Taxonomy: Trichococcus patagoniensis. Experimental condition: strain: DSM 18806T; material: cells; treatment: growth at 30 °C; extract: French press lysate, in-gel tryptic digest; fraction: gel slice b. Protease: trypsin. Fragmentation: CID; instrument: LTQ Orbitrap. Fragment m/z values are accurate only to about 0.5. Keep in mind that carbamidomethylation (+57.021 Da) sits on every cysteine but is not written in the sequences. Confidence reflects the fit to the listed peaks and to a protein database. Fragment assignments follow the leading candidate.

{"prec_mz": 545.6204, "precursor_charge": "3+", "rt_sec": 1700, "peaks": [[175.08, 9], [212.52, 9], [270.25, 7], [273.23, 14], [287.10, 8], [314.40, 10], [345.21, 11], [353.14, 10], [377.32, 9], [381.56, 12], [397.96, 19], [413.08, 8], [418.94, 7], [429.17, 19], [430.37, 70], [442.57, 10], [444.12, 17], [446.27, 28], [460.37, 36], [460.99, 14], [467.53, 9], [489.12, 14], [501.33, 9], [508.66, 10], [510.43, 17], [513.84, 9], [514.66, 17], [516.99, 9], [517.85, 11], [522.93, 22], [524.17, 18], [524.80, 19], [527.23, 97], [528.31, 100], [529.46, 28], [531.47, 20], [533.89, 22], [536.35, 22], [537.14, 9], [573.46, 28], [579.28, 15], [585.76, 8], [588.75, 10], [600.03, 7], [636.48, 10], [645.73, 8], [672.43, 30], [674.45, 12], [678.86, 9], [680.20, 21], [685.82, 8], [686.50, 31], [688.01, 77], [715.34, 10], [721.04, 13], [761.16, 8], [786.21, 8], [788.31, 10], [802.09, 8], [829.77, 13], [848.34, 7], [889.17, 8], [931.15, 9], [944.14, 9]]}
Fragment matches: y12^2+ = 688.01, y4 = 460.37, y6 = 686.50, b12-H2O^2+ = 672.43, y5 = 573.46, b6^2+ = 381.56, y3 = 345.21, b10^2+ = 588.75, y1 = 175.08, b11^2+ = 645.73
Ranked matches:
  M(ox)LNEEKTSLLDAVR: near certain, 99%
PTMs: oxidation on M1 | Elemental formula: C68H119N19O25S | Precursor error: +3.0 ppm | Explained intensity: 22% | Bond coverage: 7 of 13 | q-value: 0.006